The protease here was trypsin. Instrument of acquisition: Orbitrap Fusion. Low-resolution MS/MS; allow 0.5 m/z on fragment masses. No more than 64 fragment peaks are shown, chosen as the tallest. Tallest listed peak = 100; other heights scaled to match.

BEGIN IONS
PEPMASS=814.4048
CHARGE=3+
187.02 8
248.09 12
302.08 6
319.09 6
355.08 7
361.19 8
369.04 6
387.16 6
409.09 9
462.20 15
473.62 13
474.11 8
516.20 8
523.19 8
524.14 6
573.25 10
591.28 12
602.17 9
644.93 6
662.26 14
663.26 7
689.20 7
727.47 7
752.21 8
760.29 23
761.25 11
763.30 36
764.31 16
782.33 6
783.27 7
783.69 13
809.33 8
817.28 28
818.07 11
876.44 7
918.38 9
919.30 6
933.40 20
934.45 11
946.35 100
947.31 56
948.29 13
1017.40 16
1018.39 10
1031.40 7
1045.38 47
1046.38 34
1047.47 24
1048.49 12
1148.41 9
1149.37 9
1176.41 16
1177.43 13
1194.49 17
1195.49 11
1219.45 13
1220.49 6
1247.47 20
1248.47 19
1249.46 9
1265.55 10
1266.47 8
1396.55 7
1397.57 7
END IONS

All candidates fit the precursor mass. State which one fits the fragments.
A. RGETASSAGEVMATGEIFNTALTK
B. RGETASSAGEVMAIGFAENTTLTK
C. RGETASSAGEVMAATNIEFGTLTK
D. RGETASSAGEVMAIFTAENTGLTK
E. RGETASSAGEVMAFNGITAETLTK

Answer: E

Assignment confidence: near certain, 99%
Peaks accounted for:
* 248.09 = y2
* 361.19 = y3
* 462.20 = y4
* 591.28 = y5
* 662.26 = y6
* 763.30 = y7
* 876.44 = y8
* 933.40 = y9
* 1047.47 = y10
* 1194.49 = y11
* 1265.55 = y12
* 1396.55 = y13
* 602.17 = b6
* 302.08 = b6^2+
* 689.20 = b7
* 760.29 = b8
* 817.28 = b9
* 409.09 = b9^2+
* 946.35 = b10
* 473.62 = b10^2+
* 1045.38 = b11
* 523.19 = b11^2+
* 1176.41 = b12
* 1247.47 = b13
* 783.69 = b16^2+
* 573.25 = y5-H2O
* 918.38 = a10
* 1017.40 = a11
* 1148.41 = b23^2+ or a12
* 663.26 = y6 13C
* 761.25 = b8 13C
* 764.31 = y7 13C
* 934.45 = y9 13C
* 947.31 = b10 13C
* 1046.38 = b11 13C
* 1048.49 = y10 13C
* 1177.43 = b12 13C
* 1195.49 = y11 13C
* 1248.47 = b13 13C
* 1266.47 = y12 13C
* 1397.57 = y13 13C